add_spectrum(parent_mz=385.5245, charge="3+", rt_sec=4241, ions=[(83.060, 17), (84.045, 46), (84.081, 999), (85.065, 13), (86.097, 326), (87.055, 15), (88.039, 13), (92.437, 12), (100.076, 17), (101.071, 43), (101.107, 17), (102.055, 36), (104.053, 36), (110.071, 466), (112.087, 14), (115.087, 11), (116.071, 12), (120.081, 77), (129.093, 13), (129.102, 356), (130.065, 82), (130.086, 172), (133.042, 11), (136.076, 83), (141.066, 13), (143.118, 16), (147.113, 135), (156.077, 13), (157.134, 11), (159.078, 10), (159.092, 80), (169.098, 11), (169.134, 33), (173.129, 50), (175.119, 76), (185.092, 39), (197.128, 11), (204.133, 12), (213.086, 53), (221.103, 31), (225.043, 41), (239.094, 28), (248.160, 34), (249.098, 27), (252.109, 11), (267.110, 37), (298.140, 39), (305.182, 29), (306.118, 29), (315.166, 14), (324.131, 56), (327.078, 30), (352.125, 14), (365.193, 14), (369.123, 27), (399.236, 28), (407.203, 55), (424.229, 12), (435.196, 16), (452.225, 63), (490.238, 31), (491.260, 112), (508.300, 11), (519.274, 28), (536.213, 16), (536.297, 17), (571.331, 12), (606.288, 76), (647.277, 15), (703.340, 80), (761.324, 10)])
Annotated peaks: 147.113 y1+ +K | 248.160 y2+ +T | 305.182 y3+ +G | 491.260 y4+ +W | 606.288 y5+ +D | 703.340 y6+ +P | 315.166 b3+ +KGE | 452.225 b4+ +H | 129.102 y1-H2O+ | 130.086 y1-NH3+ | 116.071 y2-NH3++ | 169.098 b2-NH3+ | 298.140 b3-NH3+ | 435.196 b4-NH3+ | 647.277 b6-NH3+ | 101.107 a1+ | 424.229 a4+ | 306.118 int. GEH-H2O | 324.131 int. GEH | 84.045 imm(E-H2O) | 84.081 imm(K-NH3) | 88.039 imm(D) | 102.055 imm(E) | 110.071 imm(H) | 159.092 imm(W)
Putative peptide: KGEHPDWGTK 99%
PTMs: none
Error: +0.0 ppm
Intensity explained: 65%
Neutral mass: 1153.552 Da
Order not fixed by the main ion series: K1-E3

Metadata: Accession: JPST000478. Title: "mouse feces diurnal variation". Sample conditions: organism: Mus musculus; material: feces. Cleavage enzyme: trypsin. Instrument for these spectra: Q Exactive.